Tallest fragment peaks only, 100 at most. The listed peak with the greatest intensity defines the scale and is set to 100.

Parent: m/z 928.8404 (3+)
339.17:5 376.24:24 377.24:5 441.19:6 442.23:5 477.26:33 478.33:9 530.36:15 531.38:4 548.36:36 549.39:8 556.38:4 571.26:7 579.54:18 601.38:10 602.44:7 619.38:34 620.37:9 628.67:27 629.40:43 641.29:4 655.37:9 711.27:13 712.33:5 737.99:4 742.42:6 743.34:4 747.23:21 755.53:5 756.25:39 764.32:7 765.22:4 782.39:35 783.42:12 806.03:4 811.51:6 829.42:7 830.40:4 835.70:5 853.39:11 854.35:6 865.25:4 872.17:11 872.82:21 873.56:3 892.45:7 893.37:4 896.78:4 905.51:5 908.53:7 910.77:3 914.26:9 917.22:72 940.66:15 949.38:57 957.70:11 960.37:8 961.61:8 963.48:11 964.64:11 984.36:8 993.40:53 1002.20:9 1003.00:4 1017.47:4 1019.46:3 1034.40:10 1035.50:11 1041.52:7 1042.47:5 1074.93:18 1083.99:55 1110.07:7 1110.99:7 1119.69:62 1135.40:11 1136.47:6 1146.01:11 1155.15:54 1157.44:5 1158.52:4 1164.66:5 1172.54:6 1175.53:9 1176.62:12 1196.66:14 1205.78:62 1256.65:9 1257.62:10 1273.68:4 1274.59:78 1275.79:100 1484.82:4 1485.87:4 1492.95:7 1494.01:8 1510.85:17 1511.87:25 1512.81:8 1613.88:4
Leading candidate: (+229.16)-LVNVSSMGGTVPLQMTSAYAATK(+229.16) [99%]
Modifications: a TMT 6/10/11-plex tag on the N-terminus and a TMT 6/10/11-plex tag on K23
Calculated mass: 2783.4967 Da
Mass error: +1.0 ppm
Bonds covered: 18 of 22
Protein's organism: Mus musculus
Precursor neutral mass: 2783.499 Da
Order not fixed by the main ion series: L1-N3, G9-T10, P12-L13
Interpreted peaks:
y(1) 376.24
y(2) 477.26
y(3) 548.36
y(4) 619.38
y(5) 782.39
y(6) 853.39
y(7) 940.66
y(8) 1041.52
y(9) 1172.54
y(12) 1510.85
y(12)^2 756.25
b(3) 556.38
b(4) 655.37
b(5) 742.42
b(6) 829.42
b(7) 960.37
b(8) 1017.47
b(10) 1175.53
b(11) 1274.59
b(13) 1484.82
b(15)^2 872.82
b(18)^2 1002.20
b(19)^2 1083.99
y(3)-H2O 530.36
y(4)-H2O 601.38
b(6)-H2O 811.51
b(11)-H2O 1256.65
b(16)-H2O^2 914.26
b(17)-H2O^2 957.70
y(1) M+1 377.24
y(2) M+1 478.33
y(3) M+1 549.39
y(4) M+1 620.37
y(5) M+1 783.42
b(6) M+1 830.40
y(6) M+1 854.35
y(8) M+1 1042.47
b(13) M+1 1485.87

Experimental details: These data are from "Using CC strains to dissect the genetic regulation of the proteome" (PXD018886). The sample under study is from Mus musculus. Digestion of the proteins employed trypsin. Fragment spectra were generated by CID and measured on Orbitrap Fusion Lumos. Fragment m/z values are accurate only to about 0.5.